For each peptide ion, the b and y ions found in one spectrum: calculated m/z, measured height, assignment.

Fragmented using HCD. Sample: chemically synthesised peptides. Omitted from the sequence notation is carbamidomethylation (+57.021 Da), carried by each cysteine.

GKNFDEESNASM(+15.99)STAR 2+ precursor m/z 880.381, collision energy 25
175.119 | 96 <y1>
186.124 | 385 <b2>
246.156 | 161 <y2>
434.236 | 187 <y4>
447.235 | 325 <b4>
562.262 | 999 <b5>
668.303 | 539 <y6>
691.305 | 199 <b6>
739.340 | 182 <y7>
787.823 | 143 <y14(2+)>
820.347 | 459 <b7>
853.383 | 191 <y8>
907.379 | 172 <b8>
940.415 | 804 <y9>
1069.458 | 694 <y10>
1092.459 | 358 <b10>
1198.500 | 834 <y11>
1313.527 | 451 <y12>
1460.596 | 146 <y13>

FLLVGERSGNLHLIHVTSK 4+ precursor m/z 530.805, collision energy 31
147.113 | 81 <y1>
234.145 | 117 <y2>
261.160 | 303 <b2>
335.193 | 115 <y3>
374.244 | 44 <b3>
399.248 | 11 <y7(2+)>
434.261 | 52 <y4>
467.777 | 106 <y8(2+)>
487.948 | 8 <y13(3+)>
530.962 | 51 <y14(3+)>
537.291 | 12 <b10(2+)>
549.969 | 159 <y15(3+)>
571.320 | 131 <y5>
582.992 | 307 <y16(3+)>
620.687 | 999 <y17(3+)>
653.367 | 10 <y12(2+)>
658.381 | 240 <y18(3+)>
659.376 | 72 <b6>
684.404 | 151 <y6>
797.488 | 171 <y7>
824.450 | 182 <y15(2+)>
873.984 | 96 <y16(2+)>
930.526 | 14 <y17(2+)>
934.547 | 29 <y8>

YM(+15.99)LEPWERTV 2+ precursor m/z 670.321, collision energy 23
219.134 | 13 <y2>
311.106 | 444 <b2>
375.235 | 62 <y3>
394.208 | 22 <y6(2+)>
424.190 | 210 <b3>
458.730 | 2 <y7(2+)>
504.278 | 38 <y4>
515.272 | 5 <y8(2+)>
553.233 | 416 <b4>
561.258 | 32 <b8(2+)>
588.790 | 51 <y9(2+)>
611.782 | 79 <b9(2+)>
650.285 | 6 <b5>
690.357 | 24 <y5>
787.410 | 999 <y6>
836.365 | 15 <b6>
916.452 | 208 <y7>
965.407 | 24 <b7>
1029.536 | 472 <y8>
1121.508 | 11 <b8>
1176.572 | 18 <y9>

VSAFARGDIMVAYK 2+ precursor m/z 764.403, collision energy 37
147.113 | 999 <y1>
258.145 | 230 <b3>
310.176 | 512 <y2>
381.213 | 224 <y3>
804.400 | 552 <b8>
917.484 | 595 <b9>
1048.524 | 888 <b10>
1147.593 | 385 <b11>
1218.630 | 341 <b12>

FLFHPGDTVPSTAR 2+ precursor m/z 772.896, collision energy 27
175.119 | 29 <y1>
261.160 | 68 <b2>
408.228 | 15 <b3>
500.757 | 47 <y10(2+)>
531.289 | 80 <y5>
545.287 | 334 <b4>
569.286 | 244 <y11(2+)>
630.357 | 21 <y6>
642.340 | 20 <b5>
642.820 | 98 <y12(2+)>
699.361 | 31 <b6>
699.362 | 31 <y13(2+)>
731.405 | 95 <y7>
814.388 | 40 <b7>
846.432 | 11 <y8>
903.453 | 69 <y9>
915.436 | 12 <b8>
1000.506 | 999 <y10>
1014.504 | 33 <b9>
1137.565 | 51 <y11>
1284.633 | 24 <y12>
1370.674 | 8 <b13>

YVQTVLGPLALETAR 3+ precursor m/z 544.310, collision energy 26
175.119 | 100 <y1>
246.156 | 78 <y2>
263.139 | 84 <b2>
295.169 | 109 <y5(2+)>
330.687 | 46 <y6(2+)>
347.204 | 325 <y3>
435.756 | 483 <y8(2+)>
464.267 | 170 <y9(2+)>
476.246 | 999 <y4>
589.330 | 965 <y5>
660.367 | 887 <y6>
761.419 | 142 <b7>
773.452 | 212 <y7>
870.504 | 102 <y8>
927.526 | 158 <y9>
1042.593 | 73 <b10>